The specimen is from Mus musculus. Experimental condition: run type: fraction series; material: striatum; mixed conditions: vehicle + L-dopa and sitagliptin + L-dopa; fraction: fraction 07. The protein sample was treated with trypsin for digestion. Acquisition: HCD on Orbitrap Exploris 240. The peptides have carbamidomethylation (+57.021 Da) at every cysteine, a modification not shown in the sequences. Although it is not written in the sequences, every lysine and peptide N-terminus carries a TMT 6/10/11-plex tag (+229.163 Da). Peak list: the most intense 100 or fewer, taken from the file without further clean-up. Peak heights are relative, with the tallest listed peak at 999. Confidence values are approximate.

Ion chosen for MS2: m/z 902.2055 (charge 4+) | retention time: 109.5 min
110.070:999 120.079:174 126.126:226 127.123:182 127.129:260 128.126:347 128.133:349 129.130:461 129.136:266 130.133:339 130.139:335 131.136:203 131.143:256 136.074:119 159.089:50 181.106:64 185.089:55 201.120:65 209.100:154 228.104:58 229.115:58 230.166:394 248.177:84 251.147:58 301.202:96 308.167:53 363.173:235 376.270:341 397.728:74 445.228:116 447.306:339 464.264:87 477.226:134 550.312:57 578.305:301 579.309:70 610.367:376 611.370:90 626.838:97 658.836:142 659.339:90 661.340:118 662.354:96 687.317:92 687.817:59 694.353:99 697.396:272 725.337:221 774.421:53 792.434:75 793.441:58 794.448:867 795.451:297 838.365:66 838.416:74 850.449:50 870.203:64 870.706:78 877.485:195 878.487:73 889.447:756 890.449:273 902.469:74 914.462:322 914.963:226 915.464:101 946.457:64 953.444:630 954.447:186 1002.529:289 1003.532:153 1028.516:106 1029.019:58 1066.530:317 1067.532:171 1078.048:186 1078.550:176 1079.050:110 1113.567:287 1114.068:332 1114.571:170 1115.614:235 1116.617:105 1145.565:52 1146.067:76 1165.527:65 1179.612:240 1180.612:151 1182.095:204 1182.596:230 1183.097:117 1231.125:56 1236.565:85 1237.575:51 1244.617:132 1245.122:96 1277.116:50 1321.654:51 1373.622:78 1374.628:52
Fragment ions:
- Imm-H, 110.070
- Imm-F, 120.079
- reporter ion, 126.126
- reporter ion, 127.123
- reporter ion, 127.129
- reporter ion, 128.126
- reporter ion, 128.133
- reporter ion, 129.130
- reporter ion, 129.136
- reporter ion, 130.133
- reporter ion, 130.139
- reporter ion, 131.136
- reporter ion, 131.143
- Imm-Y, 136.074
- int. HA-28, 181.106
- int. PS, 185.089
- int. LD-28, 201.120
- int. HA, 209.100
- int. LD, 229.115
- tag ion, 230.166
- int. IH, 251.147
- b1, 301.202
- int. HAV, 308.167
- y1, 376.270
- y5^2, 397.728
- y2, 447.306
- b2, 464.264
- a3, 550.312
- b3, 578.305
- b3 13C, 579.309
- y3, 610.367
- y3 13C, 611.370
- b9^2, 658.836
- b9^2 13C, 659.339
- b4-64, 661.340
- b10^2, 694.353
- y4, 697.396
- b4, 725.337
- b5-64, 774.421
- y5, 794.448
- y5 13C, 795.451
- b5, 838.416
- y6-64, 877.485
- y6-64 13C, 878.487
- b6-64, 889.447
- b6-64 13C, 890.449
- y13-64^2, 914.462
- y13-64^2 13C, 914.963
- y13-64^2 13C2, 915.464
- y13^2, 946.457
- b6, 953.444
- b6 13C, 954.447
- b7-64, 1002.529
- b7-64 13C, 1003.532
- b7, 1066.530
- b7 13C, 1067.532
- y17-64^2, 1113.567
- y17-64^2 13C, 1114.068
- y17-64^2 13C2, 1114.571
- b8-64, 1115.614
- b8-64 13C, 1116.617
- y17^2, 1145.565
- y17^2 13C, 1146.067
- b8, 1179.612
- b8 13C, 1180.612
Proposed sequence: AYNM[+15.9949]LDIIHAVIDEREFFEIM[+15.9949]PSYAK
Conf.: 99%
Monoisotopic mass: 3604.8352 Da | Matched intensity: 81% | Protein match: Propionyl-CoA carboxylase beta chain, mitochondrial (Pccb, Q99MN9) | Protein positions: 315-340 | Protein's organism: Mus musculus